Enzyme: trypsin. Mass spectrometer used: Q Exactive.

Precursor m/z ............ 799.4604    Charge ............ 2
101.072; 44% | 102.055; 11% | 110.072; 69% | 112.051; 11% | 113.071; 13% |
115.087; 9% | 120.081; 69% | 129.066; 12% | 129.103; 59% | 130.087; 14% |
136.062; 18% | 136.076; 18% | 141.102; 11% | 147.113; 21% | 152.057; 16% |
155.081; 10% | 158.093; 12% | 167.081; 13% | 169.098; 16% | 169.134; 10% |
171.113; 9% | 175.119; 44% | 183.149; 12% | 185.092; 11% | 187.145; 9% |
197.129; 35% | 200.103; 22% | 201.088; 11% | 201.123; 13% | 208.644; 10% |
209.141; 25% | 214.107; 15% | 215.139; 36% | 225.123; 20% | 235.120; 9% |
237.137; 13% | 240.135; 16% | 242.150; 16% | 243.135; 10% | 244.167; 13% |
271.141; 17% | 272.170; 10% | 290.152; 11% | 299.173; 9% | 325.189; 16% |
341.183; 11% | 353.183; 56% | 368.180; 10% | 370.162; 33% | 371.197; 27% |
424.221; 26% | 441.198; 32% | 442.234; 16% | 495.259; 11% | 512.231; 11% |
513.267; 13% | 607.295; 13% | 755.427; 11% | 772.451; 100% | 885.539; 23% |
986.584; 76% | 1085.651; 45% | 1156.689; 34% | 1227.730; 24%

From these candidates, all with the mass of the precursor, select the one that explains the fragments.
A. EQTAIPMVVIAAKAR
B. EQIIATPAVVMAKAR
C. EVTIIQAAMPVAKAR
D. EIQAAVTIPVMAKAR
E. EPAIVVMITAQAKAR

Option D.

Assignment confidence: confident, 99%
Assigned peaks:
ion	m/z
imm(Q)	101.072
a1	102.055
y1-NH3	158.093
internal PV-CO	169.134
internal AV	171.113
y1	175.119
internal PV	197.129
internal QA	200.103
internal VT	201.123
a2	215.139
b2-H2O	225.123
internal IQ	242.150
b2	243.135
internal QAA	271.141
b3-H2O	353.183
b3	371.197
b4-H2O	424.221
b4	442.234
b5-H2O	495.259
b5	513.267
y7-NH3	755.427
y7	772.451
y8	885.539
y9	986.584
y10	1085.651
y11	1156.689
y12	1227.730